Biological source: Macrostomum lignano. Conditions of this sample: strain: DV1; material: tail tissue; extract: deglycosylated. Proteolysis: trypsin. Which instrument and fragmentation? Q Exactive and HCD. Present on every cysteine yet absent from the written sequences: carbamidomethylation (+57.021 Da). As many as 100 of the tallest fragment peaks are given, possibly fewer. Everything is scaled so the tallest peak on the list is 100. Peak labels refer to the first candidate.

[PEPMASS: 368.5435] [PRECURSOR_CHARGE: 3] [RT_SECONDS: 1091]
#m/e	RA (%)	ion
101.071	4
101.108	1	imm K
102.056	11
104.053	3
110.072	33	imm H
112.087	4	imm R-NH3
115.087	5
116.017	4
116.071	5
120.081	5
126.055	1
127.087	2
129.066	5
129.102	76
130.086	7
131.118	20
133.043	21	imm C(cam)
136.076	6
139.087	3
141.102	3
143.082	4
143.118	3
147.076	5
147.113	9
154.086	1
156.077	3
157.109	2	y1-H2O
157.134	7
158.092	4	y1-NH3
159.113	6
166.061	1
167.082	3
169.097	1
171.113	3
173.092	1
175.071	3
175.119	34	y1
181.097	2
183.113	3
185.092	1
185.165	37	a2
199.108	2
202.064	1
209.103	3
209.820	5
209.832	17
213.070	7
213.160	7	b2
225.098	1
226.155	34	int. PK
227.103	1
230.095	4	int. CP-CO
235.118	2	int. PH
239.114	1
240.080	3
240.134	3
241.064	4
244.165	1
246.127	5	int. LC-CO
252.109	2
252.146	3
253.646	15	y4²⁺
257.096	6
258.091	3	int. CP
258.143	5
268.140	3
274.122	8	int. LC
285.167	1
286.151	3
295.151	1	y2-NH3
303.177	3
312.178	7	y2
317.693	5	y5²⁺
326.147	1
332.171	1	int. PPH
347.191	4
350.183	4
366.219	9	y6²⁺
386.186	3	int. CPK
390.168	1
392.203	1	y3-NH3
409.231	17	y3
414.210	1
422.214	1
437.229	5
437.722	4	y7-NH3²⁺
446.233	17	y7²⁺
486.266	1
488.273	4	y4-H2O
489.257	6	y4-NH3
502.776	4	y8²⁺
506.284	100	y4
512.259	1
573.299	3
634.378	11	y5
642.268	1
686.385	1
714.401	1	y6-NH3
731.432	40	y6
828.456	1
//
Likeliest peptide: VLCPKPPHR
Probability: 99%
Modified residues: only the fixed ones
Elemental formula: C49H82N16O11S
Monoisotopic mass: 1102.6070 Da
Share of listed intensity explained: 58%
Bond coverage: 8 of 8
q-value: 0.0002
Residues whose order the peaks leave open: none